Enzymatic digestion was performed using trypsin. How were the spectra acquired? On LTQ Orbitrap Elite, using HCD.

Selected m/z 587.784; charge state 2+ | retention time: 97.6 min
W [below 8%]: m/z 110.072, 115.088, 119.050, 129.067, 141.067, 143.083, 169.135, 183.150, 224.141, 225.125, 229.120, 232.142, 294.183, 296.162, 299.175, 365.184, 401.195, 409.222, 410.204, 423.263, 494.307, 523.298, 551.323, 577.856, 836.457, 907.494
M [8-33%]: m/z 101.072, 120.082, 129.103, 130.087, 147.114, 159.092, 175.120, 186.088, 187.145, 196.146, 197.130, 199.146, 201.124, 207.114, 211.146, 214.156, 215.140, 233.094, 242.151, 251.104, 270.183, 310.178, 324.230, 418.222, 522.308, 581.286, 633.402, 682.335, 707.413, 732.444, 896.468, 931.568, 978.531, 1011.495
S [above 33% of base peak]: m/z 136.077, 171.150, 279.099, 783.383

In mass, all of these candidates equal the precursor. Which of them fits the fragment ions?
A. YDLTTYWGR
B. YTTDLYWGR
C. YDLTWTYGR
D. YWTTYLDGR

A

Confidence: 0.99
Interpreted peaks: 136.077 [immonium Y]; 159.092 [immonium W]; 175.120 [y1]; 232.142 [y2]; 251.104 [a2]; 279.099 [b2]; 401.195 [y3-17]; 418.222 [y3]; 581.286 [y4]; 682.335 [y5]; 783.383 [y6]; 896.468 [y7]; 1011.495 [y8]